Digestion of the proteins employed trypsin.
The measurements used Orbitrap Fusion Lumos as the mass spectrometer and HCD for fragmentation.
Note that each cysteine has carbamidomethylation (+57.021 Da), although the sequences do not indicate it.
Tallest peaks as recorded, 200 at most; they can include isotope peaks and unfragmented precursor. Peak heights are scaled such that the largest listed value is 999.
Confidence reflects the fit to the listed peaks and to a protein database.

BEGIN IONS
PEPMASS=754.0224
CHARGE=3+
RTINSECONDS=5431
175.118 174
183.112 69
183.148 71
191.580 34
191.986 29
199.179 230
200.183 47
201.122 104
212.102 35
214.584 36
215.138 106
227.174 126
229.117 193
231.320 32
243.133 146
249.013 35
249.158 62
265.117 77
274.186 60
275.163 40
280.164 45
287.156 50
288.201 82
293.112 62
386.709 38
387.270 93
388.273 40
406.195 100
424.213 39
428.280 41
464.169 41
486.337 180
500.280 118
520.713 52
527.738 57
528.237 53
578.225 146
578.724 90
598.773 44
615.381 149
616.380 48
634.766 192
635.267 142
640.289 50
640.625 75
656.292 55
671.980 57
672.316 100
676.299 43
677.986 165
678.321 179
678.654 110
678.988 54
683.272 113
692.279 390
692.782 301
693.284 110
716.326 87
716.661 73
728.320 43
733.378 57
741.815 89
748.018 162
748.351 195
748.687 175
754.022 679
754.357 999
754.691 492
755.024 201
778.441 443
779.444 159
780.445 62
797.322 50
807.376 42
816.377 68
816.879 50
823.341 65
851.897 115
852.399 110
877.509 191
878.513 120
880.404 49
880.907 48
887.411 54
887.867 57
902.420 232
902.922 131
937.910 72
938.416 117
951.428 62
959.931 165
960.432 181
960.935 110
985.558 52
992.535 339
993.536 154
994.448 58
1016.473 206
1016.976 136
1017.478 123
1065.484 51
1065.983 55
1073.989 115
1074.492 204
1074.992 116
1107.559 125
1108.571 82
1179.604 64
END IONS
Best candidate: LDLDTASSQLADDVYEVVLR with a calcium ion in place of two protons (+37.947 Da) (unlocalised)
Estimated confidence: 0.90
Close rivals: nothing close
Peak assignments: 175.118 y1, 201.122 a2, 229.117 b2, 265.117 internal YE-CO, 288.201 y2, 293.112 internal YE, 387.270 y3, 388.273 y3+i, 486.337 y4, 615.381 y5, 616.380 y5+i, 640.289 y17³⁺, 640.625 y17³⁺+i, 677.986 y18³⁺, 678.321 y18³⁺+i, 678.654 y18³⁺+2i, 678.988 y18³⁺+3i, 716.326 y19³⁺, 716.661 y19³⁺+i, 748.018 parent-H2O³⁺, 748.351 parent-H2O³⁺+i, 748.687 parent-H2O³⁺+2i, 754.022 parent³⁺, 754.357 parent³⁺+i, 754.691 parent³⁺+2i, 755.024 parent³⁺+3i, 778.441 y6, 779.444 y6+i, 780.445 y6+2i, 807.376 y14-H2O²⁺, 816.377 y14²⁺, 816.879 y14²⁺+i, 851.897 y15²⁺, 852.399 y15²⁺+i, 877.509 y7, 878.513 y7+i, 902.420 y16²⁺, 902.922 y16²⁺+i, 951.428 y17-NH3²⁺, 959.931 y17²⁺, 960.432 y17²⁺+i, 960.935 y17²⁺+2i, 992.535 y8, 993.536 y8+i, 1016.473 y18²⁺, 1016.976 y18²⁺+i, 1017.478 y18²⁺+2i, 1065.484 y19-NH3²⁺, 1065.983 y19-NH3²⁺+i, 1073.989 y19²⁺, 1074.492 y19²⁺+i, 1074.992 y19²⁺+2i